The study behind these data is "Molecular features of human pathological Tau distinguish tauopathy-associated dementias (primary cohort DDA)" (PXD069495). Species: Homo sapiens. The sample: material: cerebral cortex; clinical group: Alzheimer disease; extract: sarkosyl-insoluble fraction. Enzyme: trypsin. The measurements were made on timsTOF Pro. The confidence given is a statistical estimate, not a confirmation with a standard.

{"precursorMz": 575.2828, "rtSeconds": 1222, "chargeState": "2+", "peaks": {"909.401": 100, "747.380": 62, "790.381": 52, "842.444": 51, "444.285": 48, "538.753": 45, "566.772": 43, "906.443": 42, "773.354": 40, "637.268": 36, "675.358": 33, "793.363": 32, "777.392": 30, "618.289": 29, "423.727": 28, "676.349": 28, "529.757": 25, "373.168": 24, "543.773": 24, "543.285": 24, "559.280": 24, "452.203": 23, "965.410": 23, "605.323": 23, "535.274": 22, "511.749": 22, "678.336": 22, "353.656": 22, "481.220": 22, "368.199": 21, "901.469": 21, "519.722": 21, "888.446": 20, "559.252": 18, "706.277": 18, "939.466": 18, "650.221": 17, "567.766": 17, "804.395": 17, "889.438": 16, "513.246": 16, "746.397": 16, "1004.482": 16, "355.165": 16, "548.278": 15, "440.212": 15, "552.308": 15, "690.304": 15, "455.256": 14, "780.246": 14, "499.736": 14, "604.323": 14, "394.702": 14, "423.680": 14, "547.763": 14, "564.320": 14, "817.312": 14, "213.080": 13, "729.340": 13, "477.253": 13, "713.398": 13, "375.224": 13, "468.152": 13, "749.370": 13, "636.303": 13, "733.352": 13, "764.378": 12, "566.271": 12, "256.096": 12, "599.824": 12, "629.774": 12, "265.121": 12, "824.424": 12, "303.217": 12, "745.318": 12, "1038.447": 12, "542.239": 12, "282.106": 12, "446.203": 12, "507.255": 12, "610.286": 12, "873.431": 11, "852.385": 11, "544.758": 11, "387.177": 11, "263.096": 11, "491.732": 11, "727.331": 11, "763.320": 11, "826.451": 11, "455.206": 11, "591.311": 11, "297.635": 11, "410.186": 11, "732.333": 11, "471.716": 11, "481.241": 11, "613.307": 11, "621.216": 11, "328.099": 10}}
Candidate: DKEWM[Oxidation]PVTK - long shot
Matched peaks: 444.285 -> y4 | 566.772 -> precursor-NH3(2+) | 906.443 -> y7 | 777.392 -> y6 | 373.168 -> b3 | 543.285 -> precursor-CH4SO(2+) | 559.252 -> b4 | 706.277 -> b5 | 355.165 -> b3-H2O | 713.398 -> y6-CH4SO | 566.271 -> precursor-H2O(2+) | 591.311 -> y5